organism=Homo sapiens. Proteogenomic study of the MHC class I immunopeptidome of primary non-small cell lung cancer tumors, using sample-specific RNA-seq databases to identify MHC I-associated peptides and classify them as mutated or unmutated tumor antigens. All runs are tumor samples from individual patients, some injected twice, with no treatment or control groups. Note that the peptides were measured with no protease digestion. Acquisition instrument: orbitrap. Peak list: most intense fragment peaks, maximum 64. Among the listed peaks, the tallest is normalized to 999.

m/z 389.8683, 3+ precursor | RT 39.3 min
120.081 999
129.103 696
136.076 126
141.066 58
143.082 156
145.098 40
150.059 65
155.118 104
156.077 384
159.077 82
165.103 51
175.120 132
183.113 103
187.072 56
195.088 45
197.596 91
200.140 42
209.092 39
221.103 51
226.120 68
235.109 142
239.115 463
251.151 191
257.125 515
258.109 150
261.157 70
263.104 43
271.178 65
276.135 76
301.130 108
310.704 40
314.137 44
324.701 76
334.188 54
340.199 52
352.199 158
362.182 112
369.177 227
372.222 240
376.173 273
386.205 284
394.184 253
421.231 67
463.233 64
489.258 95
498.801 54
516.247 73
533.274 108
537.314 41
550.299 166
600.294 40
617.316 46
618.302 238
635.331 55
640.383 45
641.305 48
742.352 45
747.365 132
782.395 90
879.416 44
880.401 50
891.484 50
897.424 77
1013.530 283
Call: KAADFQLHTH (prob. 99%)
PTMs: none
Monoisotopic mass: 1166.5833 Da
Error: -0.2 ppm
Bond coverage: 7 of 9
Residues the ladder does not order: K1-A2, Q6-L7
Fragment matches:
120.081	imm(F)
143.082	int. AA
156.077	y1
159.077	int. AD-CO
183.113	b2-NH3
187.072	int. AD
197.596	y3^2+
200.140	b2
235.109	int. DF-CO
239.115	y2-H2O
251.151	int. LH
257.125	y2
258.109	int. AAD
263.104	int. DF
271.178	b3
276.135	int. FQ
334.188	int. LHT-H2O
352.199	int. LHT
369.177	b4-NH3
376.173	y3-H2O
386.205	b4
394.184	y3
489.258	y4-H2O
516.247	b5-NH3
533.274	b5
617.316	y5-H2O
618.302	y5-NH3
635.331	y5
782.395	y6
879.416	y7-H2O
880.401	y7-NH3
897.424	y7